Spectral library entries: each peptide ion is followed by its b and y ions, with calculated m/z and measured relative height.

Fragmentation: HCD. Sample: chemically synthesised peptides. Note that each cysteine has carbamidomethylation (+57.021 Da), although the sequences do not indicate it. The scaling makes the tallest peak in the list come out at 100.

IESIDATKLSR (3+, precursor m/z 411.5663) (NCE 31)
175.119	14	y1+
243.134	20	b2+
252.169	2	y4++
262.151	12	y2+
302.692	6	y5++
330.166	3	b3+
338.211	21	y6++
375.235	28	y3+
395.725	45	y7++
452.267	27	y8++
495.783	83	y9++
503.330	26	y4+
560.304	46	y10++
604.378	40	y5+
675.415	39	y6+
790.442	100	y7+
903.526	9	y8+
990.558	2	y9+

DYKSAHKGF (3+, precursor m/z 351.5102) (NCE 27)
166.086	19	y1+
223.108	11	y2+
244.634	23	y4++
280.153	11	y5++
323.669	47	y6++
351.203	41	y3+
387.716	100	y7++
444.222	12	b8++
469.248	26	y8++
488.262	31	y4+
559.299	16	y5+
646.331	58	y6+

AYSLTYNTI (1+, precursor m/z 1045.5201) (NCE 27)
233.150	28	y2+
235.108	55	b2+
322.140	100	b3+
347.193	35	y3+
435.224	22	b4+
510.256	27	y4+
536.271	100	b5+
611.304	19	y5+
699.335	40	b6+
724.388	13	y6+
811.420	12	y7+
813.378	34	b7+
914.425	45	b8+

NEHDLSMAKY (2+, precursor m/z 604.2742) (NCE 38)
182.081	34	y1+
244.093	8	b2+
310.176	75	y2+
381.152	34	b3+
381.213	9	y3+
482.731	10	y8++
496.179	100	b4+
609.263	64	b5+
696.295	81	b6+
898.372	22	b8+

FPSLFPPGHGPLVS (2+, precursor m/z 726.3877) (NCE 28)
106.050	1	y1+
205.118	2	y2+
245.128	12	b2+
332.160	12	b3+
382.208	1	y8++
415.255	4	y4+
430.735	5	y9++
445.245	30	b4+
472.277	3	y5+
490.753	1	b9++
504.269	2	y10++
519.264	4	b10++
567.790	2	b11++
592.313	32	b5+
604.327	1	y12++
609.336	3	y6+
624.332	25	b12++
652.854	15	y13++
666.357	3	y7+
673.866	24	b13++
689.366	2	b6+
763.410	9	y8+
786.419	1	b7+
843.440	2	b8+
860.462	100	y9+
980.499	5	b9+
1007.531	22	y10+
1037.520	3	b10+
1120.615	4	y11+
1207.647	10	y12+
1247.657	1	b12+
1304.700	1	y13+

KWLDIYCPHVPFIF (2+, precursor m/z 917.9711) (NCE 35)
166.086	14	y1+
279.170	77	y2+
315.182	34	b2+
426.239	10	y3+
428.266	40	b3+
490.239	4	b7++
523.292	100	y4+
543.293	38	b4+
607.295	93	b9++
622.360	13	y5+
656.377	26	b5+
656.829	31	b10++
705.355	6	b11++
759.419	5	y6+
778.890	14	b12++
819.440	17	b6+
835.432	5	b13++
856.472	18	y7+
979.471	31	b7+
1016.502	4	y8+
1076.523	3	b8+
1179.566	7	y9+
1213.582	25	b9+
1292.650	3	y10+
1312.651	38	b10+
1407.677	2	y11+

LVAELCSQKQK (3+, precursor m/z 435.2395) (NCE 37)
147.113	100	y1+
213.160	21	b2+
275.171	18	y2+
389.697	23	y6++
403.266	17	y3+
446.239	15	y7++
510.761	21	y8++
546.279	15	y9++
618.357	44	y5+
778.388	44	y6+
891.472	20	y7+

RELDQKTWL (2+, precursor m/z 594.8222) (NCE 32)
132.102	1	y1+
286.151	3	b2+
318.181	42	y2+
385.711	3	b6++
399.235	9	b3+
419.229	6	y3+
436.235	50	b7++
514.262	98	b4+
529.275	28	b8++
547.324	5	y4+
642.321	41	b5+
675.382	5	y5+
770.416	100	b6+
871.463	46	b7+
1057.542	2	b8+

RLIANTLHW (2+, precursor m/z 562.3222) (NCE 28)
205.097	6	y1+
335.206	3	b6++
342.156	44	y2+
383.277	1	b3+
391.748	1	b7++
454.314	2	b4+
455.240	2	y3+
460.277	79	b8++
556.288	1	y4+
568.357	3	b5+
669.404	13	b6+
741.368	1	y6+
782.488	100	b7+
854.452	1	y7+
919.547	10	b8+
967.536	1	y8+